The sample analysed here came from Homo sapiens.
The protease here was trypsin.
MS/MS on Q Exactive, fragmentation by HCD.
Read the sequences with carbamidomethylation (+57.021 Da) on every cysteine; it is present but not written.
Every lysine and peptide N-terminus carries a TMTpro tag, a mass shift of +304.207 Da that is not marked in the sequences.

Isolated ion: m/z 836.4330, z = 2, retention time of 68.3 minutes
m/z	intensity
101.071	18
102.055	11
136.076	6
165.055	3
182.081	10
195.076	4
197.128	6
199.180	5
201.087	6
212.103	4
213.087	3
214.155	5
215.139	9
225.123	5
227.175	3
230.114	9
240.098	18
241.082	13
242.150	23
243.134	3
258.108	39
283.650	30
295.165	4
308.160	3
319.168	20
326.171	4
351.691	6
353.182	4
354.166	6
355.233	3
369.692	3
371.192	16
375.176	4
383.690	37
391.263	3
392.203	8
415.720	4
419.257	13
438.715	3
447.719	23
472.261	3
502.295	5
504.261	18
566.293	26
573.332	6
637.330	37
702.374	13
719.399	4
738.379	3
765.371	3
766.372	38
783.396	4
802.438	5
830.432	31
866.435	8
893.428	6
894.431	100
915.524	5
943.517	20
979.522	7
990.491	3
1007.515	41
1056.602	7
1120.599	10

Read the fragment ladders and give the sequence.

The precursor has m/z 836.4330 and charge 2+, which gives a neutral mass of 1670.851 Da.

Here is the b series, read from the N-terminus and starting from a proton (1.007):
b1 419.257: +418.250 = N with the terminal +304.21
b2 566.293: +147.036 = M(+15.99)
b3 637.330: +71.037 = A
b4 766.372: +129.042 = E
b5 894.431: +128.059 = Q
b6 1007.515: +113.084 = L/I
b7 1120.599: +113.084 = L/I
Subtract the last b ion from the whole peptide (MH+, less water): 533.25 = a stretch of undetermined residues

These steps get as far as NM[Oxidation]AEQLL[533.25 Da], leaving the gaps open. L = Leu or Ile.

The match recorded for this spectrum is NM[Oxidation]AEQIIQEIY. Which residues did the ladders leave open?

533.25 = QEIY (calculated 533.249)
Its calculated mass is 1670.851 Da, and the precursor gives 1670.851.

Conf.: firm, 99%
Fragment annotation: 182.081 [y1], 295.165 [y2], 419.257 [b1], 566.293 [b2], 637.330 [b3], 766.372 [b4], 894.431 [b5], 1007.515 [b6], 1120.599 [b7], 502.295 [b2-CH4SO], 573.332 [b3-CH4SO], 702.374 [b4-CH4SO], 830.432 [b5-CH4SO], 943.517 [b6-CH4SO], 990.491 [b6-NH3], 1056.602 [b7-CH4SO], 391.263 [a1], 738.379 [a4], 866.435 [a5], 979.522 [a6], 353.182 [internal EQI-H2O], 355.233 [internal QII], 371.192 [internal EQI], 101.071 [immonium Q], 102.055 [immonium E], 136.076 [immonium Y]